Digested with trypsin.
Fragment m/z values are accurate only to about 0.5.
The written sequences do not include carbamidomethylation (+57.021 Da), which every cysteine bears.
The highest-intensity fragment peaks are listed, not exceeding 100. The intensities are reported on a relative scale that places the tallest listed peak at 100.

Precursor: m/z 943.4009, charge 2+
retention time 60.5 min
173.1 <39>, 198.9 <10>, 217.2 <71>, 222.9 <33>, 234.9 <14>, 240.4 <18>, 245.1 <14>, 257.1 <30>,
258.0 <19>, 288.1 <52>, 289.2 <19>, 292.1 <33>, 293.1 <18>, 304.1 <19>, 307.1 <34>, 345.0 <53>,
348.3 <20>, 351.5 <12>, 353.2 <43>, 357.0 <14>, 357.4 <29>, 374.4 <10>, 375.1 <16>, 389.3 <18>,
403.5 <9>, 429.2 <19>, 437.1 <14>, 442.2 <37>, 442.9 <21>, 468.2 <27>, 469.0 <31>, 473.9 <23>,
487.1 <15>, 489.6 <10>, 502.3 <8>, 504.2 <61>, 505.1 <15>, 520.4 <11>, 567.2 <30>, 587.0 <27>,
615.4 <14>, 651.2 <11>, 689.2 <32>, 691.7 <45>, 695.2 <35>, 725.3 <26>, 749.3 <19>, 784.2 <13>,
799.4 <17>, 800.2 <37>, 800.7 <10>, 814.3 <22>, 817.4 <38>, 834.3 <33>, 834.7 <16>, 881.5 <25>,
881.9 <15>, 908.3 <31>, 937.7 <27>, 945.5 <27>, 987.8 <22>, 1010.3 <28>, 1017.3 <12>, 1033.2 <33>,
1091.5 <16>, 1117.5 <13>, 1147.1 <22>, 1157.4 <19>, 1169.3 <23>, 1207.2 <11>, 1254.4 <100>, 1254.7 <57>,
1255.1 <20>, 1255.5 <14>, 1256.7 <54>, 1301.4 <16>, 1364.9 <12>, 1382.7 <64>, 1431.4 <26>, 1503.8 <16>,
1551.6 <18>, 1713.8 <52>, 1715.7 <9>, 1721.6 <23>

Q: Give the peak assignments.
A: y2 = 307.1, y4 = 567.2, y5 = 695.2, y7 = 881.5, y8 = 1010.3, y9 = 1157.4, y10 = 1254.4, y11 = 1382.7, y11^2 = 691.7, y13^2 = 800.2, y14 = 1713.8, b2 = 173.1, b3 = 288.1, b4 = 375.1, b5 = 504.2, y6-NH3 = 749.3, b4-H2O = 357.0, b6-NH3 = 615.4, b15-H2O = 1721.6, b5+i = 505.1

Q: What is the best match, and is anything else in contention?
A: TADSEKPFEDAQEMCK
Assignment confidence: near certain, 99%

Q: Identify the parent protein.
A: Pulmonary surfactant-associated protein D (Sftpd, P50404), residues 266 to 281.

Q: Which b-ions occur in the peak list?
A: b2, b3, b4 and b5.

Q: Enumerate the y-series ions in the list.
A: y2, y4, y5, y7, y8, y9, y10, y11, y13 and y14.

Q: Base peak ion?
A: m/z 1254.4 = y10; the last 10 residues (PFEDAQEMCK), charge 1+.